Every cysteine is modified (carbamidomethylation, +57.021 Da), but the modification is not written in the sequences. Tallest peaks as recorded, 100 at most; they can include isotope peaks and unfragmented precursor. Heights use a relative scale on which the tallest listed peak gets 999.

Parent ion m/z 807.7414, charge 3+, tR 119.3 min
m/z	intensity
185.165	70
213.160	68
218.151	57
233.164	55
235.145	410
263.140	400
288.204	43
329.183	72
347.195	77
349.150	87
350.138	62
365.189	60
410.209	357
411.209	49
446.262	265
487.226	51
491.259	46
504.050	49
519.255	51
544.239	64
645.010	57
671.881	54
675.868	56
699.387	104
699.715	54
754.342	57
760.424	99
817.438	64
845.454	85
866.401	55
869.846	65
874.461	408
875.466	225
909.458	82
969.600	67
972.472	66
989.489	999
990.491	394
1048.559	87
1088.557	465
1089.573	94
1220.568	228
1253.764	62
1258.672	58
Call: VYFIYEGYQGLVDGGSNIVEAK 0.99
Modified residues: none
Elemental formula: C112H165N25O35
Calculated monoisotopic mass: 2420.1900 Da
Share of listed intensity explained: 78%
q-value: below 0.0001
Taxon: Mus musculus
What each peak is:
218.151	y(2)
347.195	y(3)
446.262	y(4)
760.424	y(7)
817.438	y(8)
874.461	y(9)
989.489	y(10)
1088.557	y(11)
1258.672	y(13)
263.140	b(2)
410.209	b(3)
1220.568	b(10)
329.183	y(3)-H2O
972.472	y(10)-NH3
235.145	a(2)
185.165	internal LV-CO
213.160	internal LV
349.150	internal GYQ
350.138	internal YEG
411.209	b(3) isotope
875.466	y(9) isotope
990.491	y(10) isotope

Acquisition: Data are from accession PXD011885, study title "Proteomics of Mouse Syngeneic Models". Taxon: Mus musculus. Recorded for this sample: strain: A20; tumor type: B cell lymphoma; extract: membrane-enriched fraction. Proteins were proteolysed with trypsin. Run on Q Exactive, fragmented with HCD.